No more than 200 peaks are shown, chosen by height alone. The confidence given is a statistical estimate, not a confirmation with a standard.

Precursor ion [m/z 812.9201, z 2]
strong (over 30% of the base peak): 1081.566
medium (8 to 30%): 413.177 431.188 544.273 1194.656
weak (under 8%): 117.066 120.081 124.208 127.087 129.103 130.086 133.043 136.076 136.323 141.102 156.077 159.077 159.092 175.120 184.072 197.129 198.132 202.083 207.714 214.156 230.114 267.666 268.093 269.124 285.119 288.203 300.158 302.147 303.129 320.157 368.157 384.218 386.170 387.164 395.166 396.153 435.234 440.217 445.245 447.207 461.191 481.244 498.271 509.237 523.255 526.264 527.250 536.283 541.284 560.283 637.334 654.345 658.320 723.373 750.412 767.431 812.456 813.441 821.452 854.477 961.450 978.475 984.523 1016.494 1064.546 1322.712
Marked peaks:
117.066 a1
136.076 imm. Y
159.077 internal-GT
175.120 y1
184.072 b2-H2O
202.083 b2
230.114 internal-TQ
285.119 b3-H2O
300.158 internal-TTP
303.129 b3
413.177 b4-H2O
431.188 b4
435.234 y3
445.245 internal-LPYA
526.264 b5-H2O
527.250 b5-NH3
536.283 y4
541.284 y9^2
544.273 b5
637.334 y5
750.412 y6
821.452 y7
984.523 y8
1064.546 y9-NH3
1081.566 y9
1194.656 y10
1322.712 y11
Matches:
  [Carbamidomethyl]-SGTQLPYAITTPYR | 0.70

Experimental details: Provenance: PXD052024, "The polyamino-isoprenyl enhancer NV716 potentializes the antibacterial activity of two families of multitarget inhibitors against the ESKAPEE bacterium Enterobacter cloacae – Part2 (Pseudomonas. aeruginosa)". Sample organism: Pseudomonas aeruginosa BWHPSA046. Experimental condition: strain: PAO1; material: total cell lysate; extract: streptavidin enrichment of desthiobiotin-clicked proteins. The protease used was trypsin. Tandem mass spectra were obtained on Q Exactive Plus. Multiply charged fragments may be listed at their singly charged m/z, since the data were charge-deconvoluted.